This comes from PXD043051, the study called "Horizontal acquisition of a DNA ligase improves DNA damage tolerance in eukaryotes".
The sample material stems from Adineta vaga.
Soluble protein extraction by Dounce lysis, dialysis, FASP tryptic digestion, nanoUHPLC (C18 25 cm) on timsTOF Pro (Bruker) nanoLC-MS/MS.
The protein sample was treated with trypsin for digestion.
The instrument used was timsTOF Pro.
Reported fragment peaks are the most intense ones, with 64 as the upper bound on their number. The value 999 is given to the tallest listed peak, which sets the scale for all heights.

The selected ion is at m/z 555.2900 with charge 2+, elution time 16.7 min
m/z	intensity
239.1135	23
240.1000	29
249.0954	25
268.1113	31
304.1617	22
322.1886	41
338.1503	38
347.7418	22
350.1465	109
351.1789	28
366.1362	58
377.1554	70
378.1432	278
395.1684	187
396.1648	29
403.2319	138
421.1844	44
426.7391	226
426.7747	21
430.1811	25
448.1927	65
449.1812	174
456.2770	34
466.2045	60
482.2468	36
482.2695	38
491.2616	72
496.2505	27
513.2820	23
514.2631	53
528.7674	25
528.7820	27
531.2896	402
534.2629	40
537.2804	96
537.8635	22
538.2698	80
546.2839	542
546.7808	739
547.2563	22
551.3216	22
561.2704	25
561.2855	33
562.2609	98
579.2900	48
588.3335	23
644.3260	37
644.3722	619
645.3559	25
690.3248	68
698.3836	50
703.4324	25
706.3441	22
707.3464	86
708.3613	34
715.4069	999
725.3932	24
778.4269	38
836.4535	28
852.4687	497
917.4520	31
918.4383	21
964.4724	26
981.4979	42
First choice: QEHALQVER (tentative, 50%) or QEHAIQVER (tentative, 50%)
I/L variants: identical fragment masses.
Precursor neutral mass: 1108.565 Da
Ions assigned (best match):
m/z 304.16: y2 +ER
m/z 403.23: y3 +V
m/z 531.29: y4 +Q
m/z 644.37: y5 +L
m/z 715.41: y6 +A
m/z 852.47: y7 +H
m/z 426.74: y7++
m/z 981.50: y8 +E
m/z 491.26: y8++
m/z 395.17: b3 +QEH
m/z 466.20: b4 +A
m/z 579.29: b5 +L
m/z 707.35: b6 +Q
m/z 513.28: y4-H2O
m/z 514.26: y4-NH3
m/z 698.38: y6-NH3
m/z 964.47: y8-NH3
m/z 482.25: y8-H2O++
m/z 240.10: b2-H2O
m/z 377.16: b3-H2O
m/z 378.14: b3-NH3
m/z 448.19: b4-H2O
m/z 449.18: b4-NH3
m/z 561.29: b5-H2O
m/z 562.26: b5-NH3
m/z 690.32: b6-NH3
m/z 917.45: b8-H2O
m/z 918.44: b8-NH3
m/z 546.28: precursor-H2O++
m/z 546.78: precursor-NH3++
m/z 322.19: internal-HAL